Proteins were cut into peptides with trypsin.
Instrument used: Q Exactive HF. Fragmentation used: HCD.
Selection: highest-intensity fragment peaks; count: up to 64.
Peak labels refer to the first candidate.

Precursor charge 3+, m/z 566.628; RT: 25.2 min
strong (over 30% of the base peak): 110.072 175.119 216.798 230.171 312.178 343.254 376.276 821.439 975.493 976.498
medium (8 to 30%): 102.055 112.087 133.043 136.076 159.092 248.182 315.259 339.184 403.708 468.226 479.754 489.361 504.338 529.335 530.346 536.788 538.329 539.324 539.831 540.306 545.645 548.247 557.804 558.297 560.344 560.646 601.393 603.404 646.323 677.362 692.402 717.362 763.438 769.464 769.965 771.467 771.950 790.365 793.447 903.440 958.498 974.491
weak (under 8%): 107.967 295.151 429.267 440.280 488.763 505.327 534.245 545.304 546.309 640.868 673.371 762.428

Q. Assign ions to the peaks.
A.
| m/z | ion |
|---|---|
| 376.276 | y1 +K[TMT6plex] |
| 504.338 | y2 +Q |
| 603.404 | y3 +V |
| 763.438 | y4 +C[Carbamidomethyl] |
| 540.306 | b2 +[TMT6plex]-FY |
| 677.362 | b3 +H |
| 339.184 | b3++ |
| 403.708 | b4++ +E |
| 468.226 | b5++ +E |
| 548.247 | b6++ +C[Carbamidomethyl] |
| 102.055 | imm(E) |
| 110.072 | imm(H) |
| 133.043 | imm(C(cam)) |
| 136.076 | imm(Y) |
| 230.171 | tag ion |

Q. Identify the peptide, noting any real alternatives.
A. {"[TMT6plex]-FYHEEC[Carbamidomethyl]VQK[TMT6plex]": 0.99}